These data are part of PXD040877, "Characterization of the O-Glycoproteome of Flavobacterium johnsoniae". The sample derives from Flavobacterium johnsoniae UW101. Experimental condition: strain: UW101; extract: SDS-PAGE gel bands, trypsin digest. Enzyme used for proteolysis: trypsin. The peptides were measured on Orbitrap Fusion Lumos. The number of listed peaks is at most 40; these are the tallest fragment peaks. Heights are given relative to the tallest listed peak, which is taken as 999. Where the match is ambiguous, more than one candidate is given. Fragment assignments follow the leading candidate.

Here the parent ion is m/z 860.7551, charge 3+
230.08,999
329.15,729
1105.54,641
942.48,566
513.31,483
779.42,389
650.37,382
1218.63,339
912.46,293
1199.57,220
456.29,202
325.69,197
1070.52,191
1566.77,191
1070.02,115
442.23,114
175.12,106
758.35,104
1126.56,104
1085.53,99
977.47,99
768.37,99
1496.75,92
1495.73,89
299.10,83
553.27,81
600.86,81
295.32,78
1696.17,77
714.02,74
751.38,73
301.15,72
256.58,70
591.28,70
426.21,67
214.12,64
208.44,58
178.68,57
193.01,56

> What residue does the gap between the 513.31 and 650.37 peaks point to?
Observed difference: 137.06. Matching residue: histidine (H). Residue mass: 137.06.

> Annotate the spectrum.
175.12	y1
456.29	y4
513.31	y5
650.37	y6
325.69	y6^2
779.42	y7
942.48	y8
1105.54	y9
553.27	y9^2
1218.63	y10
1495.73	y12
1566.77	y13
912.46	y15^2
1070.02	y17^2
1126.56	y18^2
230.08	b2
329.15	b3
442.23	b4
1085.53	b9
1199.57	b10
591.28	b10-H2O^2
301.15	a3
214.12	internal NV
1070.52	y17^2 iso1

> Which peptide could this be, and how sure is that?
DNVIWEKEANYLYYEHGPLAR, near certain

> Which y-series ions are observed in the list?
y1, y4, y5, y6, y7, y8, y9, y10, y12, y13, y15, y17 and y18.